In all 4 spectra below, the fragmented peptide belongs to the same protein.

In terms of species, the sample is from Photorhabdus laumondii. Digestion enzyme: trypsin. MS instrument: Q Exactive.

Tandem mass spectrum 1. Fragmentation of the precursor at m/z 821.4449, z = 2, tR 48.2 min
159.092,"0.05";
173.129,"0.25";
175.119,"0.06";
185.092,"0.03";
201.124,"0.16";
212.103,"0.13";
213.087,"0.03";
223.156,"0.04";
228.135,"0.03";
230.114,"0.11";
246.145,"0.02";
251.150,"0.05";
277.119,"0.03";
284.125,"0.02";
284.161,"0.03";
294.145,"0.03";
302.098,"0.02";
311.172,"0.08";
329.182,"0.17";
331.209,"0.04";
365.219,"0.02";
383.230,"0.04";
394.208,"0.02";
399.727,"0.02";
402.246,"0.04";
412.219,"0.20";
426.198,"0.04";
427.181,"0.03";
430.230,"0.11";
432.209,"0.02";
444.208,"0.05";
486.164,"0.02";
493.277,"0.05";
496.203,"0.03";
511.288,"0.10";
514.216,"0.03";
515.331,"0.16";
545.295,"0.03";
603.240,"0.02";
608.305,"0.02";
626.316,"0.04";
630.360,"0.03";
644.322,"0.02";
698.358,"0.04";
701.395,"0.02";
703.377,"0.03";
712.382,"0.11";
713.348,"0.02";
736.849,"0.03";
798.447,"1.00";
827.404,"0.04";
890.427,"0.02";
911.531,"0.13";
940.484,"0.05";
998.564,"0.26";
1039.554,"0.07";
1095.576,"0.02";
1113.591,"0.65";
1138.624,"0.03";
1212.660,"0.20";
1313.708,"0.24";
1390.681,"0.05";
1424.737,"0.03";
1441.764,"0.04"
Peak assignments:
mz,ion
173.129,a2
175.119,y1
201.124,b2
212.103,internal-QT-H2O
228.135,internal-VQ
230.114,internal-QT
284.125,internal-PAD
311.172,b3-H2O
329.182,b3
331.209,y3
399.727,y8++
402.246,y4
412.219,b4-H2O
430.230,b4
444.208,internal-QTVD
511.288,b5-H2O
515.331,y5
626.316,b6-H2O
630.360,y6
644.322,b6
701.395,y7
712.382,y14-H2O++
713.348,b7-H2O
798.447,y8
911.531,y9
998.564,y10
1095.576,y11-H2O
1113.591,y11
1212.660,y12
1313.708,y13
1424.737,y14-NH3
1441.764,y14
Candidate: TVQTVDSLPADLAGVR
Match confidence: firm

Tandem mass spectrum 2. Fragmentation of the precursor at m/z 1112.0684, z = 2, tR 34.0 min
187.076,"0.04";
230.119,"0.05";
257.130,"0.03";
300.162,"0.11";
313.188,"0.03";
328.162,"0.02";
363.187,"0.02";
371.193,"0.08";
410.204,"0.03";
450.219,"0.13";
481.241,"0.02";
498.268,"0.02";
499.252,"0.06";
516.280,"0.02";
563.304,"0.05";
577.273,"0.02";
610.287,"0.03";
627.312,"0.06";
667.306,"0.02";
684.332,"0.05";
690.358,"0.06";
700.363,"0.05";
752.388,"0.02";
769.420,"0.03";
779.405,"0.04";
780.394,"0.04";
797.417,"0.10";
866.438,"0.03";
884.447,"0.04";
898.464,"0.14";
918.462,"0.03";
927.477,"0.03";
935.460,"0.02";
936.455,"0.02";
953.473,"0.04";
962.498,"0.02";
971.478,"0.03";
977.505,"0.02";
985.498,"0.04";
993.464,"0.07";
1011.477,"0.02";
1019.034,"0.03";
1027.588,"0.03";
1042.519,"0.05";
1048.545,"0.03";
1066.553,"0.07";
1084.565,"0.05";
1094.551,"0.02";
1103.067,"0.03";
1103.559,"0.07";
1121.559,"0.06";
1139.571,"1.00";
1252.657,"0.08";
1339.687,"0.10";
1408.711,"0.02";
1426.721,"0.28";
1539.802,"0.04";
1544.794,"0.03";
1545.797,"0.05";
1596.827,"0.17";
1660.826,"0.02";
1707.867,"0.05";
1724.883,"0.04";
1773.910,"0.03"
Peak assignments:
mz,ion
313.188,internal-LAQ
328.162,internal-AQQ
363.187,y3
371.193,b4
450.219,y4
481.241,b5-H2O
499.252,b5
563.304,y5
577.273,internal-PGSPTH
610.287,b6-NH3
627.312,b6
667.306,b7-NH3
684.332,b7
700.363,y6
769.420,a8
779.405,b8-H2O
780.394,b8-NH3
797.417,b8
866.438,b9-H2O
884.447,b9
898.464,y8
918.462,y18-NH3++
953.473,b10-H2O
962.498,y19++
971.478,b10
985.498,y9
1019.034,y20++
1042.519,y10
1066.553,b11-H2O
1084.565,b11
1103.067,precursor-H2O++
1103.559,precursor-NH3++
1121.559,y11-H2O
1139.571,y11
1252.657,y12
1339.687,y13
1408.711,y14-H2O
1426.721,y14
1539.802,y15
1596.827,y16
1660.826,b17
1707.867,y17-NH3
1724.883,y17
1773.910,b18
Candidate: GELAQQGISSIPGSPTHISTDK
Match confidence: firm

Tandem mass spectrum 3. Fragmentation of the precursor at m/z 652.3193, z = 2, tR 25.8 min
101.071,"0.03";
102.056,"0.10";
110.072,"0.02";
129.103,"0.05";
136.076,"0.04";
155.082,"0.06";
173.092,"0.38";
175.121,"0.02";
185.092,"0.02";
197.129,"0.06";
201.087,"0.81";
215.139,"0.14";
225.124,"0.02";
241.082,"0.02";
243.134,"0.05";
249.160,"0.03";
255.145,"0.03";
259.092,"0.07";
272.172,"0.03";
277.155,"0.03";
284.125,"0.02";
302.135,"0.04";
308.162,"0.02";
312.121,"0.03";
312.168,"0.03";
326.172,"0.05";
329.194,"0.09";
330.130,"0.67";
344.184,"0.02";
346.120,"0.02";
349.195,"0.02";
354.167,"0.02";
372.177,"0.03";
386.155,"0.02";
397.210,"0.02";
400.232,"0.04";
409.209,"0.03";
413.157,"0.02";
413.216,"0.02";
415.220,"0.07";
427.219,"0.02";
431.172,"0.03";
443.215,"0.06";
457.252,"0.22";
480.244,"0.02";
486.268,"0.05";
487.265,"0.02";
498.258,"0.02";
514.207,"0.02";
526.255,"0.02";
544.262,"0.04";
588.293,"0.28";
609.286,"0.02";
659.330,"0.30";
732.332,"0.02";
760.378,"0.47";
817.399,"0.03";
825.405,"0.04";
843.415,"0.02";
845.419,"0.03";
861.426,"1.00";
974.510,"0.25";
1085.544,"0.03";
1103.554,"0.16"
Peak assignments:
mz,ion
102.056,imm(E)
155.082,internal-GP
173.092,a2
175.121,y1
197.129,internal-IT-H2O
201.087,b2
215.139,internal-IT
225.124,internal-EI-H2O
241.082,internal-EE-H2O
243.134,internal-EI
255.145,y2-NH3
259.092,internal-EE
272.172,y2
302.135,a3
312.121,b3-H2O
312.168,y3-NH3
326.172,internal-EIT-H2O
329.194,y3
330.130,b3
344.184,internal-EIT
372.177,y8-NH3++
400.232,y4
415.220,a4
443.215,b4
457.252,y5
526.255,b5-H2O
544.262,b5
588.293,y6
659.330,y7
760.378,y8
843.415,y9-H2O
861.426,y9
974.510,y10
1085.544,y11-H2O
1103.554,y11
Candidate: AEEITTAMGAGPR
Match confidence: firm

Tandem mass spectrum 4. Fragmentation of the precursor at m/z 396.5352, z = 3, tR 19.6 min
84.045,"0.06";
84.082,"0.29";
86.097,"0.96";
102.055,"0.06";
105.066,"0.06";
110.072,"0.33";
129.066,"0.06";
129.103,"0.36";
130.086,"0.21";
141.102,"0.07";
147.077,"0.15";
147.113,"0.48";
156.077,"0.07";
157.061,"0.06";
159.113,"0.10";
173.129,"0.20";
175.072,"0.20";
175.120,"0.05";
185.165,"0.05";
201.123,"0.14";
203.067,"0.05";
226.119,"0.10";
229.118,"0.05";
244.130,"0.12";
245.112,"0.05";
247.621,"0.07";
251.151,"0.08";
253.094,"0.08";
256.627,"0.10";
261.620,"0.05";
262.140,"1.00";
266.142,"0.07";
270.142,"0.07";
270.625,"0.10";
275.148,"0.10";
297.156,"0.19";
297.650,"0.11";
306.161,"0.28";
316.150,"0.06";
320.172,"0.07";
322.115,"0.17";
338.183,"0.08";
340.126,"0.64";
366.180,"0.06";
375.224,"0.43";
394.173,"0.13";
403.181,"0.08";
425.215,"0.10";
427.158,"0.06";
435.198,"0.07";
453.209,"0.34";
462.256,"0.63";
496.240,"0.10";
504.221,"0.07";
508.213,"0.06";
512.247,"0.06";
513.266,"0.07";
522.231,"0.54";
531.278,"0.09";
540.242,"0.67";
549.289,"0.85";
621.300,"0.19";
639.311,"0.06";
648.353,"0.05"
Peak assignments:
mz,ion
84.082,imm(K-NH3)
86.097,imm(L/I)
110.072,imm(H)
129.103,y1-H2O
130.086,y1-NH3
147.113,y1
173.129,internal-IS-CO
175.072,a2
201.123,internal-IS
203.067,b2
229.118,internal-ID
244.130,y2-H2O
245.112,y2-NH3
251.151,internal-HI
253.094,internal-DH
261.620,b5-H2O++
262.140,y2
266.142,y5-H2O++
270.625,b5++
275.148,y5++
316.150,internal-SID
320.172,internal-HIS-H2O
322.115,b3-H2O
338.183,internal-HIS
340.126,b3
366.180,internal-DHI
375.224,y3
403.181,internal-SSID
425.215,a4
435.198,b4-H2O
453.209,b4
462.256,y4
512.247,b10-H2O++
522.231,b5-H2O
531.278,y5-H2O
540.242,b5
549.289,y5
621.300,b6-H2O
639.311,b6
648.353,y6
Candidate: SDHISVSSIDK
Match confidence: firm

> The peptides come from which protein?
6-phosphogluconolactonase (pgl, Q7N6R1).

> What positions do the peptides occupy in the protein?
GELAQQGISSIPGSPTHISTDK (69-90), AEEITTAMGAGPR (167-179), TVQTVDSLPADLAGVR (211-226), SDHISVSSIDK (293-303).

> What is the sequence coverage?
62 of 328 residues; coverage 19%.